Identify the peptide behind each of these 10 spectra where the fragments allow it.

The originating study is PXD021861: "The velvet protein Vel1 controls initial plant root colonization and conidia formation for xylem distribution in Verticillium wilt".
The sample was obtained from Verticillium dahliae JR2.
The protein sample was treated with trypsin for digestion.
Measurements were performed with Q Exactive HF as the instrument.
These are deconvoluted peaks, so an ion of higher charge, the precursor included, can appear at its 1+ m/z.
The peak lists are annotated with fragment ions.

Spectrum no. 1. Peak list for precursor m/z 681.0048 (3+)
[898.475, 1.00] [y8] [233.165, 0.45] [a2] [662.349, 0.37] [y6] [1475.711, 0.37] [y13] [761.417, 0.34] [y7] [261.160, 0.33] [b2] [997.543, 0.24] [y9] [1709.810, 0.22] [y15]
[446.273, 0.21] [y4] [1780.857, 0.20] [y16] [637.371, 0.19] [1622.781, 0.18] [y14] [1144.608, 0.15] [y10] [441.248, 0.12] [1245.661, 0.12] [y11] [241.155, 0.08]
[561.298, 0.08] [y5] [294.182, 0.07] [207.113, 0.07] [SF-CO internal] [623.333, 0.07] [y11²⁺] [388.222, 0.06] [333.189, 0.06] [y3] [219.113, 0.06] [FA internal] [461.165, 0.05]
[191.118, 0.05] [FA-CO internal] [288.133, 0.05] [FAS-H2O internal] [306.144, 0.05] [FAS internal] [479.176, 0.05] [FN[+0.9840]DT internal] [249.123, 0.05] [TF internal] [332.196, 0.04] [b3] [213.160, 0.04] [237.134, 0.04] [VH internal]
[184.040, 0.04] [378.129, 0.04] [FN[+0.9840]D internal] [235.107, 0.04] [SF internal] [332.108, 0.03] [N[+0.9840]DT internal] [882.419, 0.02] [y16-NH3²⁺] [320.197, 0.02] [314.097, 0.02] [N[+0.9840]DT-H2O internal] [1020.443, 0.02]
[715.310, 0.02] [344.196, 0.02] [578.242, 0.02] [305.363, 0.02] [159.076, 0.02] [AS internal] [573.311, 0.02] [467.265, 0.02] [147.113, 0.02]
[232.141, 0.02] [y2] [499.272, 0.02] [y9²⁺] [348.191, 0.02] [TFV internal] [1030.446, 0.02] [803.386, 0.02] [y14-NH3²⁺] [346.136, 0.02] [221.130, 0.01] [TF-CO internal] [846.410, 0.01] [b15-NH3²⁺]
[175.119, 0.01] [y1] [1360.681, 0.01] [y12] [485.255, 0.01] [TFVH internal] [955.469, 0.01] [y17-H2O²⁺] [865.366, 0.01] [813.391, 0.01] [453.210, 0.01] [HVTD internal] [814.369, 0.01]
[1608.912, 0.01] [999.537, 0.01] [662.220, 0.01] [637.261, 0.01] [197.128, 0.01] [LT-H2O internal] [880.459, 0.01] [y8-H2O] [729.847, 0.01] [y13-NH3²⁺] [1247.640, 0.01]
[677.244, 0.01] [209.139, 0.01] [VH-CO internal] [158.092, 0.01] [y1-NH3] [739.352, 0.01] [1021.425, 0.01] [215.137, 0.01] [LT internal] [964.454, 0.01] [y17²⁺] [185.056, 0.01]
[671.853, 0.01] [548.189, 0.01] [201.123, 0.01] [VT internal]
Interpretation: IFASFN[+0.9840]DTFVHVTDLTGR
Match confidence: firm, 98%
Molecular formula: C93H137N23O29; Cleavages seen: 17 of 17; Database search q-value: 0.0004; Taxon: Verticillium dahliae

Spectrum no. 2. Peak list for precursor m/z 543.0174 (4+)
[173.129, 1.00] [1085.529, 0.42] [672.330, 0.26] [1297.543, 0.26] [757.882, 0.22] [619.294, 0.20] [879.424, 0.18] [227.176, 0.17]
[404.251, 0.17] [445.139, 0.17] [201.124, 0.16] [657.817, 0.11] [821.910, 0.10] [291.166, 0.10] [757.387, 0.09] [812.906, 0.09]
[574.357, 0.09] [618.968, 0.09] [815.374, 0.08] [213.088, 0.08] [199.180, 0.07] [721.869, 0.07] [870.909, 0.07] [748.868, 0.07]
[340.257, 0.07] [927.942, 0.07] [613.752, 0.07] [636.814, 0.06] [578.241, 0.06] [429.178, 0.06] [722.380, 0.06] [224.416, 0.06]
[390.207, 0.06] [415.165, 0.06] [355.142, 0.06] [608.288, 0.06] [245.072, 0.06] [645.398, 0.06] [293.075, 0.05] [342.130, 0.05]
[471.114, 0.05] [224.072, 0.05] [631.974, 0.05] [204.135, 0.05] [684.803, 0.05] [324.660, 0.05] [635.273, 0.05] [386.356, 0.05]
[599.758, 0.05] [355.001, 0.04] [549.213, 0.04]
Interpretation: unknown

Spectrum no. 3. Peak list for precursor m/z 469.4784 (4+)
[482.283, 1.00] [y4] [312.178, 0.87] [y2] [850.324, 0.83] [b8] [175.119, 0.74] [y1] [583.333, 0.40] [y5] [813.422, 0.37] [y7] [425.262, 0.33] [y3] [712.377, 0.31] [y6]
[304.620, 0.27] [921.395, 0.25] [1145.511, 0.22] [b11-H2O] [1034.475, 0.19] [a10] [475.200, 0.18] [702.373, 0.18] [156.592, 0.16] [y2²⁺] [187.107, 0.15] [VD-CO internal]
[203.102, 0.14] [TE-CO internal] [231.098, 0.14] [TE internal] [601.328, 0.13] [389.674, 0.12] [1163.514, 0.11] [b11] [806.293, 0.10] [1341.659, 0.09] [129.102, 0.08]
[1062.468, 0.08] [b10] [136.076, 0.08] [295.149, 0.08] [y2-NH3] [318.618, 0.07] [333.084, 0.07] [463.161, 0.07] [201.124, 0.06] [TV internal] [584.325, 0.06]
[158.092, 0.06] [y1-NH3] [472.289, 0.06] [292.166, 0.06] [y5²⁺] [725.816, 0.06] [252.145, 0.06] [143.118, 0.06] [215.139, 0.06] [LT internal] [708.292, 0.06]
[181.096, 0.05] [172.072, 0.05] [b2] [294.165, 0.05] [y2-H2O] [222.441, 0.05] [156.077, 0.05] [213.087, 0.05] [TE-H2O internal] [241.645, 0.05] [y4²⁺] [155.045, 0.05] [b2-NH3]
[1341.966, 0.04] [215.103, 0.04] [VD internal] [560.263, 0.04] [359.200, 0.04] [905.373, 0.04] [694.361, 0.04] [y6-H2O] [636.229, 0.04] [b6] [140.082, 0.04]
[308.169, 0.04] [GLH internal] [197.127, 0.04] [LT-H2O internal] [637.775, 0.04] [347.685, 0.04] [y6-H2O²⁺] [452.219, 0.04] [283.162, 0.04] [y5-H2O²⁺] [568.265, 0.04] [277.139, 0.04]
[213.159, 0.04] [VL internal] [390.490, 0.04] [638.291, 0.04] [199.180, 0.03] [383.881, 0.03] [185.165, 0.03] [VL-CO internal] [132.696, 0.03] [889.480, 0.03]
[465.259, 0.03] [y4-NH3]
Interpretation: GNPTVEVDVLTETGLHR, carrying a calcium ion in place of two protons (+37.947 Da) at an undetermined site
Match confidence: good, 90%
Taxon: Verticillium dahliae

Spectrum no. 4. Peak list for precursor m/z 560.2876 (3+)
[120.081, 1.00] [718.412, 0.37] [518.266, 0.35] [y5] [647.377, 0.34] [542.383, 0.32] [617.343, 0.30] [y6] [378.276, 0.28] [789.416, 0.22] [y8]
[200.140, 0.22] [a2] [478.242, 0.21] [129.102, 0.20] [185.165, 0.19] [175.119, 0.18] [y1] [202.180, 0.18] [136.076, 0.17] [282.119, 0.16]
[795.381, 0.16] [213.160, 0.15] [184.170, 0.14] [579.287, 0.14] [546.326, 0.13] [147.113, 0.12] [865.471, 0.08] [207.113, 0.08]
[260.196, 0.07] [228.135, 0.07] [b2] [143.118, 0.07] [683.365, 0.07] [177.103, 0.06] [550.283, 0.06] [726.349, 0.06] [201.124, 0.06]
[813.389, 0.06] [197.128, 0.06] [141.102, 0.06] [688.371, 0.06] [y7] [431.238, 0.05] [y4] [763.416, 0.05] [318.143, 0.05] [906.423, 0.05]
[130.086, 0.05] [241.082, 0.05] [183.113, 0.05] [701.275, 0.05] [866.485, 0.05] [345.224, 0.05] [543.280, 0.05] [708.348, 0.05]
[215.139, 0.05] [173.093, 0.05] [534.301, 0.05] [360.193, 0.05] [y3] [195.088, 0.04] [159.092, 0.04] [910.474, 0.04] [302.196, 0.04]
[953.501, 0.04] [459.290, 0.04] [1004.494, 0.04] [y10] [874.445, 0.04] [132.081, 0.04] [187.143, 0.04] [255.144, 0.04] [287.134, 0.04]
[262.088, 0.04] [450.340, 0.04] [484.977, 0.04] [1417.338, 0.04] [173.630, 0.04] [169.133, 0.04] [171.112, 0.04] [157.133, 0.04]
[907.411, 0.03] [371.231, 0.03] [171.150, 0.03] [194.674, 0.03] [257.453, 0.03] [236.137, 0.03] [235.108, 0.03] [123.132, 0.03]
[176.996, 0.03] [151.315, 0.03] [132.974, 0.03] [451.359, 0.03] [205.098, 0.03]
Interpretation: NLLTC[+57.0215]ASQTAVSAANR via the M+2 peak
Match confidence: firm, 99%
Molecular formula: C67H117N23O25S; Cleavages seen: 9 of 15; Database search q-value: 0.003; Taxon: Verticillium dahliae
Looks chimeric with: HGSPVTFSFATSAQLK (3+, m/z 559.96): y1 147.113, b2 195.088, y2 260.196, b3 282.119, y4 459.290, b5 478.242, y5 546.326, b6 579.287, b8 813.389, y8 865.471

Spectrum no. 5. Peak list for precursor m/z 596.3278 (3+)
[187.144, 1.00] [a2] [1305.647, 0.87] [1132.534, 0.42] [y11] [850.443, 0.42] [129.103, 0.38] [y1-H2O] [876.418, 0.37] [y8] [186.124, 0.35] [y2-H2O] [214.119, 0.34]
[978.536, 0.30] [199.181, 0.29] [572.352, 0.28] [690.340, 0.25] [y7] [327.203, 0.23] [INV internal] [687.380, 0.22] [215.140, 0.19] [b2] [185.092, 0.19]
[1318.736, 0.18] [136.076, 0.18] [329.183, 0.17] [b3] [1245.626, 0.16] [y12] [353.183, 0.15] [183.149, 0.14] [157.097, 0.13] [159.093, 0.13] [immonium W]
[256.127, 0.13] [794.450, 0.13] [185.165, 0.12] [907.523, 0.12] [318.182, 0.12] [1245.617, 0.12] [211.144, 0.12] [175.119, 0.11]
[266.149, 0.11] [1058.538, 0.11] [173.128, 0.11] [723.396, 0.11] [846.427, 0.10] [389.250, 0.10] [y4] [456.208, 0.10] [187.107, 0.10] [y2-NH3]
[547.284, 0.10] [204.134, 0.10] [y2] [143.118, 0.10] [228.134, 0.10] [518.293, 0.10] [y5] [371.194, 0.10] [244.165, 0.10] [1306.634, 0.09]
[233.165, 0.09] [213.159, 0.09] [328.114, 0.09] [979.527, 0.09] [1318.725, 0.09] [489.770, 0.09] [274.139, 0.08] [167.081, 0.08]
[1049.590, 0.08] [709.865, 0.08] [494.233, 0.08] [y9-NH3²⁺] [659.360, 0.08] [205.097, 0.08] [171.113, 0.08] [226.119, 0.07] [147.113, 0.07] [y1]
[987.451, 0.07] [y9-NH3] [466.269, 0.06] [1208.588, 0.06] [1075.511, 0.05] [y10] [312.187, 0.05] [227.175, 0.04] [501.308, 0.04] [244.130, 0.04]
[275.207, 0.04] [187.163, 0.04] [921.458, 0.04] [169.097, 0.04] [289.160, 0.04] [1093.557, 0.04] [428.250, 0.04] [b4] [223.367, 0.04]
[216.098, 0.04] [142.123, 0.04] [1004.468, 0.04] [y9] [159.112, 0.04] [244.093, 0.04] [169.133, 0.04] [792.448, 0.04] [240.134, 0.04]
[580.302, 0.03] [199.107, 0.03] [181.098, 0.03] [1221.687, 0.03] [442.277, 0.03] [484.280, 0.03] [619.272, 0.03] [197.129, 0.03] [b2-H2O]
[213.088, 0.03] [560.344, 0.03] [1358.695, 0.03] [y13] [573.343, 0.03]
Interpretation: TINVILGAQWGDEGKGK via the M+1 peak
Match confidence: good, 90%
Molecular formula: C79H128N22O25; Cleavages seen: 13 of 16; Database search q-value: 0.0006; Taxon: Verticillium dahliae

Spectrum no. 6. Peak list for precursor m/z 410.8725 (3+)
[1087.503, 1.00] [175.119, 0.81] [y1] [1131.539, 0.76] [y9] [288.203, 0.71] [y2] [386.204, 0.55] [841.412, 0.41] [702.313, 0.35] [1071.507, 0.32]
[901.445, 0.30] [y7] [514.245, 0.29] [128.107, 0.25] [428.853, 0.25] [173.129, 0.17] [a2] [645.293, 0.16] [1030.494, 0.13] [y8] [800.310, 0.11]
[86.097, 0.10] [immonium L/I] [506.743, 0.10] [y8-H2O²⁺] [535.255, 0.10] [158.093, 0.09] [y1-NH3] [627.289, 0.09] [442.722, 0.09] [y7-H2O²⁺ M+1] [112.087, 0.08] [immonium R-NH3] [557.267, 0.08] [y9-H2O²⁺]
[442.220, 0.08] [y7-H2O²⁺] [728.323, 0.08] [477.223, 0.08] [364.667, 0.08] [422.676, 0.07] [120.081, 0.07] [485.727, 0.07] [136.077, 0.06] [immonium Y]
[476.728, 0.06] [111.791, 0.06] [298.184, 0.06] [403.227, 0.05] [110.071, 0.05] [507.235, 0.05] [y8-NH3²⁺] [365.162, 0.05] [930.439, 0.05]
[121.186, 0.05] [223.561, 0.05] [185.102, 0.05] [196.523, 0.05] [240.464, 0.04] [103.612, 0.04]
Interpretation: VTELALYDIR with a calcium ion in place of two protons (+37.947 Da) (unlocalised)
Match confidence: good, 90%
Taxon: Verticillium dahliae

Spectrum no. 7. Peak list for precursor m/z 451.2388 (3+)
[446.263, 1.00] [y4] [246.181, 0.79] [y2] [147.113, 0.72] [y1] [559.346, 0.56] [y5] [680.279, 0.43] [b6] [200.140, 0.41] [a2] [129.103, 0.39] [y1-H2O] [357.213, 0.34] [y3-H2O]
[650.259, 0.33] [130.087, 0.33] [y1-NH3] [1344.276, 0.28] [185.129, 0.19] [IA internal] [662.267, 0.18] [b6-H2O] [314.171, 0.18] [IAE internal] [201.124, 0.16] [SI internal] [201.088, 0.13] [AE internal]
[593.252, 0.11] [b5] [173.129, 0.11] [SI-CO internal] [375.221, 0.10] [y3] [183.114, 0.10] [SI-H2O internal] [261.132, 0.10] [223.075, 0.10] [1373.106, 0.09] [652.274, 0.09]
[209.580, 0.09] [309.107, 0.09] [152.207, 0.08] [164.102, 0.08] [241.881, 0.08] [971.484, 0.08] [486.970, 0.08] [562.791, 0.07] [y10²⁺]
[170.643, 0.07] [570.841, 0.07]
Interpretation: NLDLDSIIAEVK, carrying a sodium ion in place of a proton (+21.982 Da) at an undetermined site
Match confidence: good, 90%

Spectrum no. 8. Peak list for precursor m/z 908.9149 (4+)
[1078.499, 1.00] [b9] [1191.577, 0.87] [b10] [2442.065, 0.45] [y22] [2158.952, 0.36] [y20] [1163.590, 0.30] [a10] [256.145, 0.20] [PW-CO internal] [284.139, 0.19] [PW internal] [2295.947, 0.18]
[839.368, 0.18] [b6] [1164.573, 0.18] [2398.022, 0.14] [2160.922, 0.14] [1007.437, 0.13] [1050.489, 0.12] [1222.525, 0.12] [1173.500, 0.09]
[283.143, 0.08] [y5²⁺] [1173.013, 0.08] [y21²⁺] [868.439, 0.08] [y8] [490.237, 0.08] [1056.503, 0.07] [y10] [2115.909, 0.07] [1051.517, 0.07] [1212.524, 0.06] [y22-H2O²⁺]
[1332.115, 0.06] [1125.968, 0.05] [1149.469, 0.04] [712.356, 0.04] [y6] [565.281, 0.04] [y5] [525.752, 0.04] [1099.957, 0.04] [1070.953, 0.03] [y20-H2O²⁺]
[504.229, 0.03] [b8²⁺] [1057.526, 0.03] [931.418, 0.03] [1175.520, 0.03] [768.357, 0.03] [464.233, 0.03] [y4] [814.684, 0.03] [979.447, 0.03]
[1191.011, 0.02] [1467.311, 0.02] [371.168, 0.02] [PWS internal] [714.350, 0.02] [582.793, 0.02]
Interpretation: FYQERDPAAIPWSETGAEYVVESTGVFTTTDK + a calcium ion in place of two protons (+37.947 Da) (site open)
Match confidence: tentative, 40%

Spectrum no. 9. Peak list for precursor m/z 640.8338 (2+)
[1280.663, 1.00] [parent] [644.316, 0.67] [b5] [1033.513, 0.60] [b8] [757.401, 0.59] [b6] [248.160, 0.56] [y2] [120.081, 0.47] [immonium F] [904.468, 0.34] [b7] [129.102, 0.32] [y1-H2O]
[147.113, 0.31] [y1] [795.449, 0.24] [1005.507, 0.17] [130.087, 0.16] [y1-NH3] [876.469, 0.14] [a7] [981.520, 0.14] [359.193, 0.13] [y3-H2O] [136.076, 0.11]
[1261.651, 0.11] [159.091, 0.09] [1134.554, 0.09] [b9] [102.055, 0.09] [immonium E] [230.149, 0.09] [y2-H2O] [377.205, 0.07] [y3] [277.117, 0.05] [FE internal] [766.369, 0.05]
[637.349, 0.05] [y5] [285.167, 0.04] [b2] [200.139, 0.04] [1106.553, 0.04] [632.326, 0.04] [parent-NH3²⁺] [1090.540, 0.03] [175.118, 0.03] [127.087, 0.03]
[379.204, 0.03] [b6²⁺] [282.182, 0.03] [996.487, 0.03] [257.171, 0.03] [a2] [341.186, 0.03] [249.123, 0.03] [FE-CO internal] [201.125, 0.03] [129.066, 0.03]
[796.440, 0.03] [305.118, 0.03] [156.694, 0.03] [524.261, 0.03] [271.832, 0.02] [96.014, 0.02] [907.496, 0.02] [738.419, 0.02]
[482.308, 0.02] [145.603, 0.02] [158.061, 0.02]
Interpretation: [+57.0215]-RAPFDLFETK
Match confidence: tentative, 55%

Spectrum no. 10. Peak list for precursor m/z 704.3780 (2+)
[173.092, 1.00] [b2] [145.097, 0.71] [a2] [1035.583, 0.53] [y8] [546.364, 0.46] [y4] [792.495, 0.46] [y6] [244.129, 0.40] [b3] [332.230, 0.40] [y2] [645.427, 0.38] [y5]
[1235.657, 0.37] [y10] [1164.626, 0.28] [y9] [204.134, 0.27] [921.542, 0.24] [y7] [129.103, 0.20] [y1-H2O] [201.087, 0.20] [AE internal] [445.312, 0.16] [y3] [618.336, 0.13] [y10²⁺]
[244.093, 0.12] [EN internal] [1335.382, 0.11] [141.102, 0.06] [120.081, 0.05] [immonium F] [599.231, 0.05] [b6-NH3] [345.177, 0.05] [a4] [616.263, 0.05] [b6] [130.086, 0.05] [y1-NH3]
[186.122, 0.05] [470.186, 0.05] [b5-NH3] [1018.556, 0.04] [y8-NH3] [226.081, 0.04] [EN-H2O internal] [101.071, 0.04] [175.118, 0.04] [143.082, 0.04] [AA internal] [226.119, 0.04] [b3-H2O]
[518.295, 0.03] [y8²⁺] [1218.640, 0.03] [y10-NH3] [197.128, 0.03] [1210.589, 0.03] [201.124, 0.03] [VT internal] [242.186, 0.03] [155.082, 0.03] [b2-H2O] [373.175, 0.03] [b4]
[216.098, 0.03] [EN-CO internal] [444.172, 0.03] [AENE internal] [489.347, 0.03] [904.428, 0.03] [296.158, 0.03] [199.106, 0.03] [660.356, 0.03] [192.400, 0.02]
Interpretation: TAAENEFVTLK[+57.0215]K
Match confidence: tentative, 60%
Next best: TAAENEFVTLKK[+57.0215], speculative, 15%
The peaks do not settle the modification site.